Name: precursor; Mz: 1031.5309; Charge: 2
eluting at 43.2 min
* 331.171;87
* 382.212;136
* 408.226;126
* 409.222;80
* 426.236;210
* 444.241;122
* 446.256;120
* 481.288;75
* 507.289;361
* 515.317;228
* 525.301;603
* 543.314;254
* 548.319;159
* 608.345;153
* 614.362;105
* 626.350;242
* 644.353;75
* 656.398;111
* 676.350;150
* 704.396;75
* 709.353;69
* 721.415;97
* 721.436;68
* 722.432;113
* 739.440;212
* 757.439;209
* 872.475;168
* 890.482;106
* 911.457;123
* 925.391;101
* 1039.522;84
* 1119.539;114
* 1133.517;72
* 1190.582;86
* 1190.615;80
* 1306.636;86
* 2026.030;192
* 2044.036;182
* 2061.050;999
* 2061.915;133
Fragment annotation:
mz,ion
446.256,y4
676.350,y6 +ET
890.482,y8 +TL
1119.539,y10 +ND
1190.582,y11 +A
444.241,b5
543.314,b6 +V
644.353,b7 +T
757.439,b8 +I
872.475,b9 +D
426.236,b5-H2O
525.301,b6-H2O
626.350,b7-H2O
739.440,b8-H2O
1039.522,b11-H2O
515.317,a6
Best candidate: GALTTVTIDANDTLETLADK (0.90)
Formula: C87H148N22O35; Theoretical neutral mass: 2061.0477 Da; Precursor error: -0.2 ppm; Explained intensity: 44%; Bonds covered: 9 of 19; Protein match: Regulatory protein FlaEY (flaEY, P15345); Residues: 780-799; Protein's organism: Caulobacter vibrioides; Neutral mass: 2061.047 Da

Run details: Biological source: Caulobacter vibrioides NA1000. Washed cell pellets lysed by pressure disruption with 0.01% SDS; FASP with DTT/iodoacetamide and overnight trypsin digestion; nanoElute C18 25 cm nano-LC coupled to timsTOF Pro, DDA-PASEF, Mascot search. Sample details: strain: NA1000; material: whole cells. enzyme=trypsin. Note that the instrument was timsTOF Pro.